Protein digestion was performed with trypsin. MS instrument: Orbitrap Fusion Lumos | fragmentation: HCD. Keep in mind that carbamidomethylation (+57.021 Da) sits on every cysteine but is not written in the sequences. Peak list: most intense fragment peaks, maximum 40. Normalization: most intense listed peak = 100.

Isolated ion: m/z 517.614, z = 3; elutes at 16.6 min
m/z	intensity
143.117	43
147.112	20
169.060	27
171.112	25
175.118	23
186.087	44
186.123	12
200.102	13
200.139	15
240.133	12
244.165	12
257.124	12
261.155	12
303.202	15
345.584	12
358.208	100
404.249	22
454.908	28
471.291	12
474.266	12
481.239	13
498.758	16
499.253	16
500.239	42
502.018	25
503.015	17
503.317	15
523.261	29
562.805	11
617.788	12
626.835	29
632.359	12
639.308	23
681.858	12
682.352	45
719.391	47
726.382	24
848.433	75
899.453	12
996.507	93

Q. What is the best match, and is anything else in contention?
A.
  VAQGAKPGEGGQLPGGK (99%)

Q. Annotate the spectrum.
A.
m/z 147.112: y1
m/z 261.155: y3
m/z 358.208: y4
m/z 471.291: y5
m/z 899.453: y10
m/z 996.507: y11
m/z 498.758: y11^2
m/z 562.805: y12^2
m/z 626.835: y14^2
m/z 726.382: y16^2
m/z 171.112: b2
m/z 186.123: y2-18
m/z 681.858: y15-18^2
m/z 682.352: y15-17^2
m/z 143.117: a2
m/z 186.087: internal-QG
m/z 200.102: internal-AQ
m/z 200.139: internal-AK
m/z 257.124: internal-AQG